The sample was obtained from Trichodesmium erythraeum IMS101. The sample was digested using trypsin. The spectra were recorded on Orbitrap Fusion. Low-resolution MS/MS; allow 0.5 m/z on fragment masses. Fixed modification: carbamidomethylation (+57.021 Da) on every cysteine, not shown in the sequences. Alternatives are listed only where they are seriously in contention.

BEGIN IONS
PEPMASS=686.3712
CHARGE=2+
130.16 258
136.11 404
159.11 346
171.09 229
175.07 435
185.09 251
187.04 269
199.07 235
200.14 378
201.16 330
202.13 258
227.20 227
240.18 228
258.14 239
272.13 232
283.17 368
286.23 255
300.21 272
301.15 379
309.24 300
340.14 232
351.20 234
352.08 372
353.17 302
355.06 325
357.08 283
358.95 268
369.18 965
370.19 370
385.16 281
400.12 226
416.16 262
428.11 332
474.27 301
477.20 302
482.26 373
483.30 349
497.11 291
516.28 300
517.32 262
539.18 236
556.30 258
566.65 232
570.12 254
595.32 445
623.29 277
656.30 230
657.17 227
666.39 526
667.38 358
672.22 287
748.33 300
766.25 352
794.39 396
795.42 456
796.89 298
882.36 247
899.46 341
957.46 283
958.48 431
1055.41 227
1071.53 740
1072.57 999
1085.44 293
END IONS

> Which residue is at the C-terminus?
Arginine, symbol R.

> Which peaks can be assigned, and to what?
136.11 -> immonium Y, 175.07 -> y1, 185.09 -> b2-NH3, 272.13 -> y2, 283.17 -> b3-H2O, 301.15 -> b3, 351.20 -> y3-H2O, 369.18 -> y3, 482.26 -> y4, 595.32 -> y5, 666.39 -> y6, 794.39 -> y7, 957.46 -> y8, 1071.53 -> y9

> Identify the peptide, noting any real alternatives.
NSVNYQAILPPR (very strong)

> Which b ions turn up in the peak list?
b3.

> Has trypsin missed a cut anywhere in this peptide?
There are none.